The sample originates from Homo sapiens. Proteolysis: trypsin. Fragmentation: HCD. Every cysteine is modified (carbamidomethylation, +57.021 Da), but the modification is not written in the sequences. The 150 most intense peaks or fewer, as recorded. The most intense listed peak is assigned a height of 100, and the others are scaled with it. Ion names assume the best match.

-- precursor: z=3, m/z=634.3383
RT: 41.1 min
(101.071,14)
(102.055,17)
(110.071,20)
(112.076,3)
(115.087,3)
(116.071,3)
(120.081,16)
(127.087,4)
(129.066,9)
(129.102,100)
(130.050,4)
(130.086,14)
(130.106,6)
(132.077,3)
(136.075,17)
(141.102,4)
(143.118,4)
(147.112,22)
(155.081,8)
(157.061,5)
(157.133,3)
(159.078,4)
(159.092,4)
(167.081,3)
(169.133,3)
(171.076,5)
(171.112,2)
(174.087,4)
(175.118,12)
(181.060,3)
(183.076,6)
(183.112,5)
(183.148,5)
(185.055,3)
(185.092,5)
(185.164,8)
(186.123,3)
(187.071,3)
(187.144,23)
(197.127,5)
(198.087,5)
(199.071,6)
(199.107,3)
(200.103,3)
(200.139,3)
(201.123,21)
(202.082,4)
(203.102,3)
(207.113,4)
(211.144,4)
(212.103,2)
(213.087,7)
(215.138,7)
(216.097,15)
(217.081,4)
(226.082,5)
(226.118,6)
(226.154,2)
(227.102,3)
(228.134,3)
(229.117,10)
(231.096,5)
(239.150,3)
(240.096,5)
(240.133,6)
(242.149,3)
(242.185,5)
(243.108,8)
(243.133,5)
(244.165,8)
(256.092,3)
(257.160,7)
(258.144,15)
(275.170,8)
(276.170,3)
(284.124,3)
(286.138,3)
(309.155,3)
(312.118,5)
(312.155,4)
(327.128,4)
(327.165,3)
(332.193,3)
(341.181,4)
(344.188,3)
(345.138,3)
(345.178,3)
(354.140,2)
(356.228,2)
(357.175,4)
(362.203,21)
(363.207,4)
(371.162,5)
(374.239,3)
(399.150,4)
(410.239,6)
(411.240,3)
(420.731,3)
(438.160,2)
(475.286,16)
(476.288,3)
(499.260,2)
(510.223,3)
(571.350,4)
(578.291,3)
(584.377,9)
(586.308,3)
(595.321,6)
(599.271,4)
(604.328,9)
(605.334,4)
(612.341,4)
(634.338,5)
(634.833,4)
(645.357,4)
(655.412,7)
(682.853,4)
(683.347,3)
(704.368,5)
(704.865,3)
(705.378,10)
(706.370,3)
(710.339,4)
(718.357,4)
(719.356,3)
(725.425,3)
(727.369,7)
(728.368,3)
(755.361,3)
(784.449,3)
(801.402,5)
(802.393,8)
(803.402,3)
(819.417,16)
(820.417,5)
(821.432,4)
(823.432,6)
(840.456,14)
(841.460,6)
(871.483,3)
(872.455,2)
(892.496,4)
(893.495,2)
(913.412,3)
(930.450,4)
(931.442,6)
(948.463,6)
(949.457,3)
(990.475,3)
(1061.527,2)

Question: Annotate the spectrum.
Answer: 101.07 Q immonium, 102.06 E immonium, 129.10 y1-H2O, 130.09 y1-NH3, 130.11 y1-H2O M+1, 147.11 y1, 242.19 b2, 257.16 y2-H2O, 258.14 y2-NH3, 275.17 y2, 327.13 int ENT-H2O, 344.19 y3-H2O, 345.14 int ENT, 345.18 y3-NH3, 356.23 b3, 357.18 int QLD, 362.20 y3, 363.21 y3 M+1, 420.73 b7 2+, 475.29 y4, 476.29 y4 M+1, 499.26 int KNQQ, 595.32 b5-NH3, 604.33 y5, 605.33 y5 M+1, 612.34 b5, 634.34 precursor 3+, 705.38 y6, 725.43 b6, 801.40 y7-H2O, 802.39 y7-NH3, 803.40 y7-NH3 M+1, 819.42 y7, 820.42 y7 M+1, 823.43 b7-NH3, 840.46 b7, 841.46 b7 M+1, 930.45 y8-H2O, 931.44 y8-NH3, 948.46 y8

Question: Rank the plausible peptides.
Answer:
1) IKNQQLDLENTELSQK (confidence 98%)

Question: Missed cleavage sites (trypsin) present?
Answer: 1 (after K2).

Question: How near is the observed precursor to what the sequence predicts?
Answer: The calculated m/z comes out at 634.3373, for an error of +1.5 ppm.

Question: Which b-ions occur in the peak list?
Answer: b2, b3, b5, b6 and b7.